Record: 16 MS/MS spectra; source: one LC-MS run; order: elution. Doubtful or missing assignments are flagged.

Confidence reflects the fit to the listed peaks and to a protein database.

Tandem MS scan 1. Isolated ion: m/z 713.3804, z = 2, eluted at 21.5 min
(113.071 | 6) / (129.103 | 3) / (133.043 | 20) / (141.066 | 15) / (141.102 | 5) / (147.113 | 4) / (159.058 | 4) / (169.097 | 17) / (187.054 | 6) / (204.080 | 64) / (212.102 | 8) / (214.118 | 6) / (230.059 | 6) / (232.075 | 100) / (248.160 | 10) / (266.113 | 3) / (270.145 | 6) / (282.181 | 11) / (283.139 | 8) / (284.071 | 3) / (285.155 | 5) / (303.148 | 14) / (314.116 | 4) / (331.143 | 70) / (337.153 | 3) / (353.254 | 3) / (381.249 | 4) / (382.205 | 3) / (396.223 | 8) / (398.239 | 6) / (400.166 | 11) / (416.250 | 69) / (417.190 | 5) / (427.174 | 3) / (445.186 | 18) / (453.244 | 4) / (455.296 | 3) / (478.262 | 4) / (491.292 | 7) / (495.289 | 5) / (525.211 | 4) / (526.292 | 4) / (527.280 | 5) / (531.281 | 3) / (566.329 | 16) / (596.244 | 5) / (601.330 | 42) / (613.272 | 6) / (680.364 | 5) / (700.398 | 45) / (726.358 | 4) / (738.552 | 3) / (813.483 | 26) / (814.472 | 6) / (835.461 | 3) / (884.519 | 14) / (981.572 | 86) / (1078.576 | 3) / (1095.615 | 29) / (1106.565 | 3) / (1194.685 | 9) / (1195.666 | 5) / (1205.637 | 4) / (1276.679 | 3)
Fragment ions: none made
Candidates: none found

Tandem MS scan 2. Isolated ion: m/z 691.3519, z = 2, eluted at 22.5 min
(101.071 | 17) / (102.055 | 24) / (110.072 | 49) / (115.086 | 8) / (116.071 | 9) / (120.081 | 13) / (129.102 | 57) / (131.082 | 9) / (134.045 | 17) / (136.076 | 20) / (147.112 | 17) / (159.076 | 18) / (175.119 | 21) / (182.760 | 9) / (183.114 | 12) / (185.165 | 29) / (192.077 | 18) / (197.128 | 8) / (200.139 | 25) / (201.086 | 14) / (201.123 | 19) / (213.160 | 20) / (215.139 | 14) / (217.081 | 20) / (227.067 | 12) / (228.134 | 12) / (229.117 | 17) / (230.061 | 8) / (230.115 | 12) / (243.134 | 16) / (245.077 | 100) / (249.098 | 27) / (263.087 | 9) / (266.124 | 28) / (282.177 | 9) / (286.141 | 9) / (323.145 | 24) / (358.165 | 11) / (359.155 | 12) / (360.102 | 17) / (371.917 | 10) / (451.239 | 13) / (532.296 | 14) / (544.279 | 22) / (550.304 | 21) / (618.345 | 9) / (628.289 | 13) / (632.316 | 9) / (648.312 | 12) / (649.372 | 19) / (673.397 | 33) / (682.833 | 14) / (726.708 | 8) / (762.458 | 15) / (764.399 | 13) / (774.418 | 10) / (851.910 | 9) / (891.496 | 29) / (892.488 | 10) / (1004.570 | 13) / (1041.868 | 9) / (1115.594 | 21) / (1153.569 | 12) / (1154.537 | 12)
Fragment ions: {"y1": 134.045, "y2": 263.087, "b3": 323.145, "b4": 451.239, "b5": 550.304, "b6": 649.372, "b7": 762.458, "b8": 891.496, "b9": 1004.570, "y2-H2O": 245.077, "y3-H2O": 360.102, "b5-H2O": 532.296, "p-NH3^2": 682.833, "imm(E)": 102.055, "imm(H)": 110.072}
Candidates:
- ANHKVVLELDED - near certain
Backbone bonds with an ion: 9 of 11 | Residues whose order the peaks leave open: A1-H3

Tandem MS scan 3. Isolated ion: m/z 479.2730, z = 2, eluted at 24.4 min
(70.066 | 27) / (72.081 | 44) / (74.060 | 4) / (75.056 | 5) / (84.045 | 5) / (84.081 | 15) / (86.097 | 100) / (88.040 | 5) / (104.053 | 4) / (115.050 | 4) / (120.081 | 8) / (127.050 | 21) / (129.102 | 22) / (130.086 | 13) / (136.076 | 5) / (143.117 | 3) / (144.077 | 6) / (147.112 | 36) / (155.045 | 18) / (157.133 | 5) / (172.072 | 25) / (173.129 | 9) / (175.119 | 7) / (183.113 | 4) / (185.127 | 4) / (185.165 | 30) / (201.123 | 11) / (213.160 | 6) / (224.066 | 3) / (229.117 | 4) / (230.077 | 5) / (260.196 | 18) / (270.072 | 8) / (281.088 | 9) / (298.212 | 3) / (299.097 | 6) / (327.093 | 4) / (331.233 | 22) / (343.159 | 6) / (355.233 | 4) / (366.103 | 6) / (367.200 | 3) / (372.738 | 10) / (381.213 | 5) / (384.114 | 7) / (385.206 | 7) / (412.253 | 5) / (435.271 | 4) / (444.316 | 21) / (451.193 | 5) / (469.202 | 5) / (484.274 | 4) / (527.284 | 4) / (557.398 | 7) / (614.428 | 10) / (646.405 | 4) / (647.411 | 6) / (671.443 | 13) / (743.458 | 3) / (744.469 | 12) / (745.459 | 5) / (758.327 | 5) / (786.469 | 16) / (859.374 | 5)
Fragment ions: {"y1": 147.112, "y2": 260.196, "y3": 331.233, "y4": 444.316, "y5": 557.398, "y6": 614.428, "y7": 671.443, "y8": 786.469, "b2": 172.072, "y1-H2O": 129.102, "y1-NH3": 130.086, "b2-NH3": 155.045, "b3-NH3": 270.072, "b4-NH3": 327.093, "b5-NH3": 384.114, "a2": 144.077, "int(GG)": 115.050, "int(IA-CO)": 157.133, "int(IA)": 185.127, "int(ND)": 230.077, "int(IIA)": 298.212, "int(DGGI)": 343.159, "int(GIIA)": 355.233, "imm(K-NH3)": 84.081, "imm(L/I)": 86.097, "imm(D)": 88.040}
Candidates:
- GNDGGIIALK - near certain
Backbone bonds with an ion: 8 of 9 | Residues whose order the peaks leave open: G1-N2

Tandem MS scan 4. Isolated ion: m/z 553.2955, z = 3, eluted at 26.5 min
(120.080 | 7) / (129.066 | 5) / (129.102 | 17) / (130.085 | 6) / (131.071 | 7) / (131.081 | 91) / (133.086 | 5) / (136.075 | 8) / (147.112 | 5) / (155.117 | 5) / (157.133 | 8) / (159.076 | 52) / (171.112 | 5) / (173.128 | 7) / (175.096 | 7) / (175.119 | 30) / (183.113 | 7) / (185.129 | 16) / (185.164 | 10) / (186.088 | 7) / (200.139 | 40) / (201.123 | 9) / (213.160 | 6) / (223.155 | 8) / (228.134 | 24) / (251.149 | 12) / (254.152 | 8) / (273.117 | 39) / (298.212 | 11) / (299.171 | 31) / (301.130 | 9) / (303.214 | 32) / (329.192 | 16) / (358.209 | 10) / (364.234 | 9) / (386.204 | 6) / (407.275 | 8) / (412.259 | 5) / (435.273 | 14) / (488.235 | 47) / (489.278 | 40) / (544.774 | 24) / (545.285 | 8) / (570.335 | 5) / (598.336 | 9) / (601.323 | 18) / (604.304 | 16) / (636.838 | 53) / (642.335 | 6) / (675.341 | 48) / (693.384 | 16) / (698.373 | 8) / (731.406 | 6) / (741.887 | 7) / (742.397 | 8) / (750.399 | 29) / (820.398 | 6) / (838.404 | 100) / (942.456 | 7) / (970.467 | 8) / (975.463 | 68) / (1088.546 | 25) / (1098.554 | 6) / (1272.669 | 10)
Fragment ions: {"y1": 175.119, "y2": 303.214, "y4": 489.278, "y5": 604.304, "y6": 675.341, "y7": 838.404, "y8": 975.463, "y8^2": 488.235, "y9": 1088.546, "y9^2": 544.774, "y10^2": 601.323, "y11": 1272.669, "y11^2": 636.838, "y12^2": 693.384, "y13^2": 750.399, "b2": 159.076, "b3": 273.117, "b4": 386.204, "y7-H2O": 820.398, "y13-NH3^2": 741.887, "a2": 131.081, "a4": 358.209, "int(IA-CO)": 157.133, "int(IA)": 185.129, "int(AN)": 186.088, "int(NI-CO)": 200.139, "int(LH-CO)": 223.155, "int(NI)": 228.134, "int(LH)": 251.149, "int(IAL)": 298.212, "int(ANI)": 299.171, "int(HY)": 301.130, "int(LLH)": 364.234, "int(ALLH)": 435.273, "imm(Y)": 136.075}
Candidates:
- SANIALLHYADGEKR - near certain
Backbone bonds with an ion: 12 of 14 | Residues whose order the peaks leave open: S1-A2, G12-E13

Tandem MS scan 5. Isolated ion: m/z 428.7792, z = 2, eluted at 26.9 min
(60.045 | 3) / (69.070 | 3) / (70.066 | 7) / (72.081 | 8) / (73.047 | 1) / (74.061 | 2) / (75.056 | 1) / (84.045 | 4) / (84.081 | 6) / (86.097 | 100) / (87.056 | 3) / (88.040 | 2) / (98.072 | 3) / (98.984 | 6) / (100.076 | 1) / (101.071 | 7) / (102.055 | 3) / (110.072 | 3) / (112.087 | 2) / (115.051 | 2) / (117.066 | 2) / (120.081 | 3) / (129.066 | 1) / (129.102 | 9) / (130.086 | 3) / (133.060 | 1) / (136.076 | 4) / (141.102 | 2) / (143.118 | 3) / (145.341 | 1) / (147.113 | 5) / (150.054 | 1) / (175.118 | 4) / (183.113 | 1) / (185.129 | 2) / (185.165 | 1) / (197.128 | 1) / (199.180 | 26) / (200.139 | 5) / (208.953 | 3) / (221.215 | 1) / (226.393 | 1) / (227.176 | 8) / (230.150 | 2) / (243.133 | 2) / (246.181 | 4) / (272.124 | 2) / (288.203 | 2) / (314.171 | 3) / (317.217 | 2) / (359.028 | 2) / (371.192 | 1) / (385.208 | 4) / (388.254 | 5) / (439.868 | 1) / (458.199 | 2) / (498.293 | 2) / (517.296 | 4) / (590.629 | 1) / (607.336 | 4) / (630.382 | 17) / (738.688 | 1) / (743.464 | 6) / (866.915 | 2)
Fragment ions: {"y1": 147.113, "y2": 317.217, "y3": 388.254, "y4": 517.296, "y5": 630.382, "y6": 743.464, "b2": 227.176, "y1-H2O": 129.102, "y1-NH3": 130.086, "a2": 199.180, "int(LE)": 243.133, "int(LEA)": 314.171, "int(EAK(+42.01))": 371.192, "imm(E-H2O)": 84.045, "imm(K-NH3)": 84.081, "imm(L/I)": 86.097, "imm(E)": 102.055, "imm(K(ac))": 143.118}
Candidates:
- LLLEAK(+42.01)K - very likely
Backbone bonds with an ion: 6 of 6 | Residues whose order the peaks leave open: none

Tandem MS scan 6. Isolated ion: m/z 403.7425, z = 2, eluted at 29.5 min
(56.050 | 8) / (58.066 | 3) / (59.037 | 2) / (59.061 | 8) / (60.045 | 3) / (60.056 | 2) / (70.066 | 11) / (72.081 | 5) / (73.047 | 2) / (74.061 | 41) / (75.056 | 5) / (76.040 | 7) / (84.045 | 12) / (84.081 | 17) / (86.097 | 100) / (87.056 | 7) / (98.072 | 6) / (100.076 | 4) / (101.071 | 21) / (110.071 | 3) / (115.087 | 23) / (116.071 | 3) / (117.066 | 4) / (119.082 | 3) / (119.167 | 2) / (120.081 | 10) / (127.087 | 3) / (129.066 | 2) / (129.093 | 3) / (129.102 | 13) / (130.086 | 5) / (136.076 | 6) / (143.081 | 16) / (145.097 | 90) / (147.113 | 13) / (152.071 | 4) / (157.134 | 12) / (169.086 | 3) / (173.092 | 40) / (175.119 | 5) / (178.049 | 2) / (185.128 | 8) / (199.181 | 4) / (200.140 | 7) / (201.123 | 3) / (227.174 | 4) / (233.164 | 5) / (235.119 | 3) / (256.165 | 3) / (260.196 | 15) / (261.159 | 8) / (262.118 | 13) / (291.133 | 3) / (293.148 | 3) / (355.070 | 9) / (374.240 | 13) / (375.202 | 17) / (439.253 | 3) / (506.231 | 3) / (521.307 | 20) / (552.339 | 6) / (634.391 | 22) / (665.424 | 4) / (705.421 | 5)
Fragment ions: {"y1": 147.113, "y2": 260.196, "y3": 374.240, "y4": 521.307, "y4^2": 261.159, "y5": 634.391, "b2": 173.092, "y1-H2O": 129.102, "y1-NH3": 130.086, "a1": 74.061, "a2": 145.097, "int(AL-CO)": 157.134, "int(AL)": 185.128, "int(FN)": 262.118, "int(LFN)": 375.202, "imm(K-NH3)": 84.081, "imm(L/I)": 86.097, "imm(N)": 87.056, "imm(F)": 120.081}
Candidates:
- TALFNIK - near certain
Backbone bonds with an ion: 5 of 6 | Residues whose order the peaks leave open: T1-A2

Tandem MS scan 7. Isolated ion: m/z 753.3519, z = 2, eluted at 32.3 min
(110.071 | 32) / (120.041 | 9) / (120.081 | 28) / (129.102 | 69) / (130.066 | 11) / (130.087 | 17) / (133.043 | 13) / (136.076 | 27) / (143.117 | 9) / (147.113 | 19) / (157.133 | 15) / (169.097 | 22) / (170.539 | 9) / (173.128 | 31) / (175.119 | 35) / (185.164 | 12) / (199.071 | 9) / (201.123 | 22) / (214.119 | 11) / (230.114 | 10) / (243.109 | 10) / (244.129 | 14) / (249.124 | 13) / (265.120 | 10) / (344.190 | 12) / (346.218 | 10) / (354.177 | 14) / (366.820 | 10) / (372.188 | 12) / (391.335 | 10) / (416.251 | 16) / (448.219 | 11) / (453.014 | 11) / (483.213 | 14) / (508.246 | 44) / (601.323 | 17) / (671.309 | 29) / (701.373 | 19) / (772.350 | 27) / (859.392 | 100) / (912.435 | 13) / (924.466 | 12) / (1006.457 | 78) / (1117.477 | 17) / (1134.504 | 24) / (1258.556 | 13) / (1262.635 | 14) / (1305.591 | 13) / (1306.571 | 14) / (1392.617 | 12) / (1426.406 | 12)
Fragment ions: {"y1": 175.119, "y4": 508.246, "y5": 671.309, "y6": 772.350, "y7": 859.392, "y8": 1006.457, "y9": 1134.504, "y11": 1305.591, "y12": 1392.617, "b2": 201.123, "b4": 372.188, "y9-NH3": 1117.477, "b4-H2O": 354.177, "b5-NH3": 483.213, "a2": 173.128, "a4": 344.190, "int(NQ)": 243.109, "imm(F)": 120.081, "imm(Y)": 136.076}
Candidates:
- LSGNQFSTYGFER - near certain
Backbone bonds with an ion: 9 of 12 | Residues whose order the peaks leave open: G3-N4, G10-E12

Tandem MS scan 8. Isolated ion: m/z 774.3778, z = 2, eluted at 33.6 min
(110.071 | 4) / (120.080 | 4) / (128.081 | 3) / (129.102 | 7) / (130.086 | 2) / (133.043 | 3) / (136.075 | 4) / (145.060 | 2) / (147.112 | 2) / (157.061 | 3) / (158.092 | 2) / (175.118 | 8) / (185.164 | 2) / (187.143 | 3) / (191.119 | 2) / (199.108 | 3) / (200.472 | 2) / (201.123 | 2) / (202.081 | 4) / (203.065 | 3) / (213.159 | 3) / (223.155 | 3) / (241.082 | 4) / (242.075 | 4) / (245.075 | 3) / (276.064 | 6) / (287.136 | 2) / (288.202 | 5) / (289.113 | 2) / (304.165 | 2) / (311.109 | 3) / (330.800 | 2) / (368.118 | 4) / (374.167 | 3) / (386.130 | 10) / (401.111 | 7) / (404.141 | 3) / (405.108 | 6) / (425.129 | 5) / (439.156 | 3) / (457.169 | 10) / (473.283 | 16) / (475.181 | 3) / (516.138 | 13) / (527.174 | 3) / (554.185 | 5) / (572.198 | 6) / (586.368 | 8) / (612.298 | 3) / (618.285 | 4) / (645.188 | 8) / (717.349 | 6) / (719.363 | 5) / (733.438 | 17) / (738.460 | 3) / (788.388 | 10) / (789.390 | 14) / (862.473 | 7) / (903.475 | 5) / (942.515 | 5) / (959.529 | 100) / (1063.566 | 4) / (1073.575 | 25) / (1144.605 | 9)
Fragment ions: {"y1": 175.118, "y2": 288.202, "y4": 473.283, "y5": 586.368, "y6": 733.438, "y7": 862.473, "y8": 959.529, "y9": 1073.575, "y10": 1144.605, "b2": 145.060, "b3": 202.081, "b4": 289.113, "b5": 404.141, "b6": 475.181, "y1-NH3": 158.092, "y8-NH3": 942.515, "b5-H2O": 386.130, "b6-H2O": 457.169, "b7-NH3": 572.198, "int(SD)": 203.065, "imm(F)": 120.080}
Candidates:
- SGGSDANPEFLGQLR - near certain
Backbone bonds with an ion: 12 of 14 | Residues whose order the peaks leave open: S1-G2, G12-Q13

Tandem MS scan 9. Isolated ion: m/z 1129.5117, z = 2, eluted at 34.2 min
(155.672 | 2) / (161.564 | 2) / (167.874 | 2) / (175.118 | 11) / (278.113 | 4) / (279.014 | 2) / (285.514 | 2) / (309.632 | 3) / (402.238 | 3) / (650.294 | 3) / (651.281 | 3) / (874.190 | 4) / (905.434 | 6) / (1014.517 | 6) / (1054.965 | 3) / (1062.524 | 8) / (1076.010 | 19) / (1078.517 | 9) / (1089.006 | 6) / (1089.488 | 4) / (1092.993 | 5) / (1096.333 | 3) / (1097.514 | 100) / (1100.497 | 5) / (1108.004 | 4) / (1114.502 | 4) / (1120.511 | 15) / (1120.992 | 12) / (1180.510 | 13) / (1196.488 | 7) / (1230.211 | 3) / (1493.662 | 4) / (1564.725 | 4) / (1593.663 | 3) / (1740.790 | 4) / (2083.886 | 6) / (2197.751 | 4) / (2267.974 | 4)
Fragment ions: {"y1": 175.118, "y9": 1078.517, "b2": 278.113, "b7": 905.434, "b9": 1180.510, "b12": 1493.662, "b17": 2083.886, "y9-CH4SO": 1014.517, "p-CH4SO^2": 1097.514, "p-H2O^2": 1120.511, "p-NH3^2": 1120.992}
Candidates:
- YNLTRQEC(+57.02)DEIAVM(+15.99)SQER - very likely
Backbone bonds with an ion: 5 of 17 | Residues whose order the peaks leave open: Y1-N2, L3-E7, C8-D9, E10-A12, V13-E17

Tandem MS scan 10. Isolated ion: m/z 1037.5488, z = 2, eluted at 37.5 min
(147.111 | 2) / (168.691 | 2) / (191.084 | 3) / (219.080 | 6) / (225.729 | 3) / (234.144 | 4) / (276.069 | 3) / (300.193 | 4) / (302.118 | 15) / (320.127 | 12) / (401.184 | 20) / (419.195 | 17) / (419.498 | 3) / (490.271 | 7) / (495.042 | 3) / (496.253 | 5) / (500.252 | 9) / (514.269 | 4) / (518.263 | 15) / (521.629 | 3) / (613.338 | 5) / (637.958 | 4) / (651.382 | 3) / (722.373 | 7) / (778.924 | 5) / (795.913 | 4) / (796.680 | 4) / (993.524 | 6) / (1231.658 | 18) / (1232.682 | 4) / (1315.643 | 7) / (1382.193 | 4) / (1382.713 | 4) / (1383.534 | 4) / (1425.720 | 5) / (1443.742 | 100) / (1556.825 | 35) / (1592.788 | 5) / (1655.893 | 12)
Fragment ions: {"y1": 147.111, "y2": 234.144, "y12": 1231.658, "y14": 1443.742, "y14^2": 722.373, "y15": 1556.825, "y16": 1655.893, "b2": 219.080, "b3": 320.127, "b4": 419.195, "b5": 518.263, "y14-H2O": 1425.720, "b3-H2O": 302.118, "b4-H2O": 401.184, "b5-H2O": 500.252, "b6-H2O": 613.338, "a2": 191.084, "a5": 490.271, "int(TVV)": 300.193}
Candidates:
- SMTVVLPDGEIVREGASVSK - very likely
Backbone bonds with an ion: 8 of 19 | Residues whose order the peaks leave open: S1-M2, P7-D8, G9-V18

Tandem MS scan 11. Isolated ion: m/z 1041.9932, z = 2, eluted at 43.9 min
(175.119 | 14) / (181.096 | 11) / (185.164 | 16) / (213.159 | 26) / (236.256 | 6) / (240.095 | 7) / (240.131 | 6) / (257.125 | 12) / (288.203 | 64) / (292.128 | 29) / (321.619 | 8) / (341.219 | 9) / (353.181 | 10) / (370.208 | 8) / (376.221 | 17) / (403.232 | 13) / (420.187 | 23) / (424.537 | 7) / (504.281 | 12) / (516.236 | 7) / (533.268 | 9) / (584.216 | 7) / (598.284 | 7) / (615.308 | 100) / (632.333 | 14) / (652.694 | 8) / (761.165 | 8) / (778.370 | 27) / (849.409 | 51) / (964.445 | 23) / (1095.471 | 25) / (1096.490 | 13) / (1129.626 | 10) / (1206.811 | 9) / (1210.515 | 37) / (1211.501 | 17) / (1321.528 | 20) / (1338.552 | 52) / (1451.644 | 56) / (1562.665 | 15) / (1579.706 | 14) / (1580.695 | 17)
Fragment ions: {"y1": 175.119, "y2": 288.203, "y3": 403.232, "y5": 615.308, "y6": 778.370, "y7": 849.409, "y8": 964.445, "y9": 1095.471, "y10": 1210.515, "y11": 1338.552, "y12": 1451.644, "y13": 1579.706, "b2": 213.159, "b3": 376.221, "b4": 504.281, "b5": 632.333, "y5-NH3": 598.284, "y11-NH3": 1321.528, "y13-NH3": 1562.665, "a2": 185.164, "int(QQ)": 257.125, "int(YQ)": 292.128, "int(QQL)": 370.208, "int(YQQ)": 420.187, "int(LYQQ)": 533.268}
Candidates:
- VLYQQLQDMDAYPDDIR - near certain
Backbone bonds with an ion: 14 of 16 | Residues whose order the peaks leave open: V1-L2, P13-D14

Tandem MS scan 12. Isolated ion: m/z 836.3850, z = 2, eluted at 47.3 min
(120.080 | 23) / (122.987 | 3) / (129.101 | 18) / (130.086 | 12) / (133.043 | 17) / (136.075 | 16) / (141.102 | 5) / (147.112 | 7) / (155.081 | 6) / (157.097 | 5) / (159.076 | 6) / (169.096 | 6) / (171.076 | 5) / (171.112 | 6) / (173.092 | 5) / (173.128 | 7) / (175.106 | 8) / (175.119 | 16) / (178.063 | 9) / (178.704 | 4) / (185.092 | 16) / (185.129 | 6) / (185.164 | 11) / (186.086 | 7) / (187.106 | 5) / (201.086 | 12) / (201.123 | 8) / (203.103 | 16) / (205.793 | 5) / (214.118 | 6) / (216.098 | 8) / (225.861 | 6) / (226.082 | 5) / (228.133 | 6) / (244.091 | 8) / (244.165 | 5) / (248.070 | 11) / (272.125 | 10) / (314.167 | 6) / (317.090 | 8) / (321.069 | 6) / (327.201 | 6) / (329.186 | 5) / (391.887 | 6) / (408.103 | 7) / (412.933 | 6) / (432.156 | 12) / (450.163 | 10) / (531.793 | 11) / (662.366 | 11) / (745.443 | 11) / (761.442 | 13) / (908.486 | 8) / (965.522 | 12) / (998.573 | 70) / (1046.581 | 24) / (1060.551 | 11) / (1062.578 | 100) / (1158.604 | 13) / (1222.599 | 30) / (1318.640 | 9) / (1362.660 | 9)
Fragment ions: {"y1": 175.119, "y5": 662.366, "y6": 761.442, "y7": 908.486, "y8": 965.522, "y9": 1062.578, "y9^2": 531.793, "y10": 1222.599, "b2": 203.103, "b4": 450.163, "y9-CH4SO": 998.573, "y10-CH4SO": 1158.604, "y11-CH4SO": 1318.640, "b2-H2O": 185.092, "b3-H2O": 272.125, "b4-H2O": 432.156, "a2": 175.106, "int(PG)": 155.081, "int(VN)": 214.118, "int(SC(+57.02))": 248.070, "int(C(+57.02)C(+57.02))": 321.069, "int(SC(+57.02)C(+57.02))": 408.103, "imm(F)": 120.080, "imm(C(cam))": 133.043}
Candidates:
- TTSC(+57.02)C(+57.02)PGFVNM(+15.99)ILR - near certain
Backbone bonds with an ion: 8 of 13 | Residues whose order the peaks leave open: S3-C4, N10-L13

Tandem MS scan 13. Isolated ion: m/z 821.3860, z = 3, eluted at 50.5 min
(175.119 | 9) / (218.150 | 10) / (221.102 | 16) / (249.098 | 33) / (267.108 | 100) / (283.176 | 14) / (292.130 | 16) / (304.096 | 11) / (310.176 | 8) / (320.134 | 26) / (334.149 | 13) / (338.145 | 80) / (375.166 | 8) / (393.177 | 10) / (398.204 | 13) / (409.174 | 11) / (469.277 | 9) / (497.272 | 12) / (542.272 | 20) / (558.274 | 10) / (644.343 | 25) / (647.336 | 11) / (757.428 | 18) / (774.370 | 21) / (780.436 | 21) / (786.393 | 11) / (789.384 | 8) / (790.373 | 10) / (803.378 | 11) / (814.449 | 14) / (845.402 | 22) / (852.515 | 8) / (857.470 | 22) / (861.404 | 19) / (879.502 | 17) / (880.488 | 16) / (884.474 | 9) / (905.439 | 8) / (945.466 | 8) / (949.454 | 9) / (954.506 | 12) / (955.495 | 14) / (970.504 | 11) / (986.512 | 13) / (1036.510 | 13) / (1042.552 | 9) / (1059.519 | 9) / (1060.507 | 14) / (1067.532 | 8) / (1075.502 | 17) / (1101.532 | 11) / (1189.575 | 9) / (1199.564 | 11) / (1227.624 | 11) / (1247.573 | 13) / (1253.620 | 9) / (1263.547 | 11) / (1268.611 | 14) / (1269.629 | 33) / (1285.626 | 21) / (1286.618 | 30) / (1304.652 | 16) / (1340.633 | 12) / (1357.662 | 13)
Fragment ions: none made
Candidates: unassigned

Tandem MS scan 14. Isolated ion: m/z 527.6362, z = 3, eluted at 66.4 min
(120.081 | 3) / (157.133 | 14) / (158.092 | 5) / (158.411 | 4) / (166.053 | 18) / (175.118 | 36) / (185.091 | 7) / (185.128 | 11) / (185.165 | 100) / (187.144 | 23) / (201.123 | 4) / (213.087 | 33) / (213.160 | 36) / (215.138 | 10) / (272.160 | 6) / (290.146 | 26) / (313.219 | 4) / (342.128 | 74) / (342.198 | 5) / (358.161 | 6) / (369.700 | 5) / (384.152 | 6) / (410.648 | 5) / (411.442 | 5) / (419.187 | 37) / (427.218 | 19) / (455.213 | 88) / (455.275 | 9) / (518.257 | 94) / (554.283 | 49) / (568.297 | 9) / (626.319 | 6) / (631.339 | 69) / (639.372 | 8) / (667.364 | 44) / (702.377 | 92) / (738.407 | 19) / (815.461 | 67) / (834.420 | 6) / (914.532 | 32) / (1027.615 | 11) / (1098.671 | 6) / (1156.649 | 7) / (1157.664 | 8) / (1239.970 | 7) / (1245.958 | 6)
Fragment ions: {"y1": 175.118, "y2": 290.146, "y3": 419.187, "y4": 518.257, "y5": 631.339, "y6": 702.377, "y7": 815.461, "y8": 914.532, "y9": 1027.615, "y10": 1156.649, "b2": 213.160, "b5": 554.283, "b6": 667.364, "y1-NH3": 158.092, "a2": 185.165, "a6": 639.372, "int(IA-CO)": 157.133, "int(PD-CO)": 185.091, "int(IA)": 185.128, "int(PD)": 213.087, "int(PDE)": 342.128, "int(DEL)": 358.161, "int(PDEL)": 455.213}
Candidates:
- LVPDELVIALVEDR - near certain
Backbone bonds with an ion: 11 of 13 | Residues whose order the peaks leave open: L1-V2, P3-D4

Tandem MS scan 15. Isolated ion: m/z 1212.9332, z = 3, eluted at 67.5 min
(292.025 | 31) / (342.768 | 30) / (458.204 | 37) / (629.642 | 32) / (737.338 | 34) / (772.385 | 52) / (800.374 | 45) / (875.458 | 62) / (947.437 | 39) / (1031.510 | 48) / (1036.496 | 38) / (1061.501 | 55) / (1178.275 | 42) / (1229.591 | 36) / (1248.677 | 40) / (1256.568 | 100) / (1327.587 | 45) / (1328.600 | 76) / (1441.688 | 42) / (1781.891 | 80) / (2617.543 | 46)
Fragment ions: {"y9": 1036.496, "y11": 1256.568, "y12": 1327.587, "y16": 1781.891, "b7": 800.374, "b8": 947.437, "b9": 1061.501, "b11": 1229.591, "a7": 772.385}
Candidates:
- DVIGMHFFNPAPVM(+15.99)K(+42.01)LIEVIAGYNTTDETVEK - very likely
Backbone bonds with an ion: 8 of 31 | Residues whose order the peaks leave open: D1-F7, P10-A11, P12-L16, I17-I20, G22-Y23, N24-K32

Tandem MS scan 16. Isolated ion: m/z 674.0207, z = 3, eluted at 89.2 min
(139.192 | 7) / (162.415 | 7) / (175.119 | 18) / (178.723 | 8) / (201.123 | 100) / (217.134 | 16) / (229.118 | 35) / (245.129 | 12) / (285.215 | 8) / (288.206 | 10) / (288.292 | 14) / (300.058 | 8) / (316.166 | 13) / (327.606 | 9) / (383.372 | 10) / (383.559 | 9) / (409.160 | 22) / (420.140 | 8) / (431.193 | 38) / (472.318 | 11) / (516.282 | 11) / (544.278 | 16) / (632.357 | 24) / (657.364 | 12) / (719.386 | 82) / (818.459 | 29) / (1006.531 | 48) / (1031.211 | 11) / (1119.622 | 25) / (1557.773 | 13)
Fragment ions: {"y1": 175.119, "y2": 288.206, "y4": 472.318, "y5": 632.357, "y6": 719.386, "y7": 818.459, "y9": 1006.531, "y10": 1119.622, "b2": 229.118, "a2": 201.123, "int(PF-CO)": 217.134, "int(PF)": 245.129, "int(PFA)": 316.166, "int(PFAD)": 431.193, "int(PFADI)": 544.278, "int(PFADIL)": 657.364}
Candidates:
- DLEPFADILSTVSC(+57.02)ALIR - near certain
Backbone bonds with an ion: 9 of 17 | Residues whose order the peaks leave open: D1-L2, E3-I8, S10-T11, A15-L16

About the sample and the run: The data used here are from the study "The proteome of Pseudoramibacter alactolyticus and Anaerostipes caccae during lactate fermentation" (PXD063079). Species listed for the study: Anaerostipes caccae and Pseudoramibacter alactolyticus. Sample details: material: cells; time: mid-exponential phase. Digestion of the proteins employed trypsin. The fragmentation method was HCD, and the measurements were made on Q Exactive.